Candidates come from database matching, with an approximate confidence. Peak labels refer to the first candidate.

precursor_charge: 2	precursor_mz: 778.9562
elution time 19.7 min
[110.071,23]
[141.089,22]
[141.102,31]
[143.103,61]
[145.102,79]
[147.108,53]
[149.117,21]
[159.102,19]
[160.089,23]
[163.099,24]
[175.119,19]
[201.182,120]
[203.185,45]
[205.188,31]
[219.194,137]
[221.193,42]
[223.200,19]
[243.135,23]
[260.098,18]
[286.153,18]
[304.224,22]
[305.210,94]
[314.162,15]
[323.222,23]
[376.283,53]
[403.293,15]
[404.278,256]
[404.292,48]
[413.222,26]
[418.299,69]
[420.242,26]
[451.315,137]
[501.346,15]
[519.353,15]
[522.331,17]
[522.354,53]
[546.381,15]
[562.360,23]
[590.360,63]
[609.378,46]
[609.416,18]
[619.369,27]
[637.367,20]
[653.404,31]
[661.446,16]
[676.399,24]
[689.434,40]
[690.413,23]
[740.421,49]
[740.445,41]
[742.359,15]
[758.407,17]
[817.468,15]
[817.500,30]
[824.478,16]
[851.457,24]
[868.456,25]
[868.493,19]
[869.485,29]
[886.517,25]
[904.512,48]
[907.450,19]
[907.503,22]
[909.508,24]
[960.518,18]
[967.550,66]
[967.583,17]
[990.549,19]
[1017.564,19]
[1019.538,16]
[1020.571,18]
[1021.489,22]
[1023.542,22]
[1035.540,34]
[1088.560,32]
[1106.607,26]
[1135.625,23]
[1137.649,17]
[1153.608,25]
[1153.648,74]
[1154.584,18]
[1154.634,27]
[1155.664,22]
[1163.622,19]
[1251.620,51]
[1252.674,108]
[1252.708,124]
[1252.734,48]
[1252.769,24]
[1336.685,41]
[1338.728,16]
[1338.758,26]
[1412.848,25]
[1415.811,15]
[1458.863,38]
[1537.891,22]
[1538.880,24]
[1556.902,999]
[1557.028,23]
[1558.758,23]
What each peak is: 451.32 y1 +K(+304.21), 522.35 y2 +A, 653.40 y3 +M, 740.42 y4 +S, 868.49 y5 +Q, 967.55 y6 +V, 1153.65 y7 +W, 404.28 b1 +(+304.21)-V, 590.36 b2 +W, 689.43 b3 +V, 817.50 b4 +Q, 904.51 b5 +S, 1035.54 b6 +M, 1106.61 b7 +A, 851.46 y5-NH3, 1135.63 y7-H2O, 886.52 b5-H2O, 1017.56 b6-H2O, 376.28 a1, 562.36 a2, 661.45 a3, 1556.90 precursor, 305.21 intact tag
Rank 1: (+304.21)-VWVQSMAK(+304.21) - confident
Mods: an iTRAQ 8-plex tag on the N-terminus and an iTRAQ 8-plex tag on K8
Precursor mass error: -1.8 ppm
Share of listed intensity explained: 48%
Bond coverage: 7 of 7
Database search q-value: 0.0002
Measured neutral mass: 1555.898 Da
Order not shown by the fragments: none

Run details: The material is from Arachis hypogaea. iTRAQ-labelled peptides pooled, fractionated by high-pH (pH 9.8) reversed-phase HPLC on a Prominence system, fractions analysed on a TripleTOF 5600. Experimental condition: run type: fraction series; material: shell; extract: high-pH reversed-phase peptide fraction; itraq channels: mixed treatment conditions. Protein digestion was performed with trypsin. The mass spectrometer used for acquisition was TripleTOF 5600.